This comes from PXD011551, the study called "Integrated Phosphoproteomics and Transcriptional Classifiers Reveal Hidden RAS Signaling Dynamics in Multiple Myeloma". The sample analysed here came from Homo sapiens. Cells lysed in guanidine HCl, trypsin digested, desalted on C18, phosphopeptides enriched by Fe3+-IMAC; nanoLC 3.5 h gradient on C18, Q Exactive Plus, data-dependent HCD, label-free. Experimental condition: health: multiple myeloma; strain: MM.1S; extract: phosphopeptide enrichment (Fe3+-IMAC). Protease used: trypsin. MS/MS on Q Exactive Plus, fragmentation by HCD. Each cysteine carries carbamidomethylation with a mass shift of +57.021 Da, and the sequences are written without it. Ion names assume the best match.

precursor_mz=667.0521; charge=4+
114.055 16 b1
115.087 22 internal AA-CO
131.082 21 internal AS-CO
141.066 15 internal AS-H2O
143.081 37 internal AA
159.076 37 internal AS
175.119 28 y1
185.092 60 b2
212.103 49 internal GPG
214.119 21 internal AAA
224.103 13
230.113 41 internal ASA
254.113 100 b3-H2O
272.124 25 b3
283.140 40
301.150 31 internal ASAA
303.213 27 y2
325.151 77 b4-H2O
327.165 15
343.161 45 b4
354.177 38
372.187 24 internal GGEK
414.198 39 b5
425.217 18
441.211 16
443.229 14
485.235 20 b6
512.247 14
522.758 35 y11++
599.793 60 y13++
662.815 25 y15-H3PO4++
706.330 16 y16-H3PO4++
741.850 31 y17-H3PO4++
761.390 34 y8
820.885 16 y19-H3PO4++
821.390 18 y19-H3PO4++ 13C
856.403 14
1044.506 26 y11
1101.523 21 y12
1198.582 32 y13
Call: [+42.0106]-AASAAAASAAAASAASGS[+79.9663]PGPGEGSAGGEKR
Confidence: 95%
Modifications: acetylation on the N-terminus and phosphorylation on S18
Mass error: +0.6 ppm
Explained intensity: 85%
Bond coverage: 12 of 30
Organism: Homo sapiens